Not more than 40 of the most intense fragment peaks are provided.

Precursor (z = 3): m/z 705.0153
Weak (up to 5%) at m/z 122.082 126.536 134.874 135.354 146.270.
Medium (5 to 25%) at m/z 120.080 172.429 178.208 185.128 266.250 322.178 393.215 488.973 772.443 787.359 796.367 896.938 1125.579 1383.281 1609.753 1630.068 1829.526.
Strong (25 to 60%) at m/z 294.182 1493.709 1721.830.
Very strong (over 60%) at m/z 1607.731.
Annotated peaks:
m/z 772.443: y6+
m/z 1493.709: y12+
m/z 1607.731: y13+
m/z 322.178: b3+
m/z 393.215: b4+
m/z 294.182: a3+
m/z 185.128: int(IA)
m/z 120.080: immonium F
Likeliest peptide: [-17.0265]-QPIALNNTFEDDVRDNLR
Probability correct: 90%
Modified residues: cyclisation to pyroglutamate on the N-terminus | Molecular formula: C90H141N27O32 | Calculated monoisotopic mass: 2112.0236 Da | Mass error: +0.2 ppm | Explained intensity: 51% | Cleavages seen: 5 of 17 | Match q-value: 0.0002 | Measured neutral mass: 2112.024 Da | Order taken from the database: Q1-I3, N7-D12, V13-R18

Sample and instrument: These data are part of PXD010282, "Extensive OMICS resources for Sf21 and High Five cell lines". Species in the dataset: Spodoptera frugiperda and Trichoplusia ni. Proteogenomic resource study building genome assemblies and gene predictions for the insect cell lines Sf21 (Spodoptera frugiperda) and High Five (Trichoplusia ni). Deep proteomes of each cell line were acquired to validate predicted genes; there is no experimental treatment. Recorded for this sample: strain: High Five; material: cells; extract: tryptic peptides, high pH reversed-phase prefractionated; method: MaxQuant Andromeda peak list, HCD FTMS. The peptides come from proteins digested with trypsin. Fragment m/z values are singly charged equivalents where a charge could be assigned, and as recorded otherwise.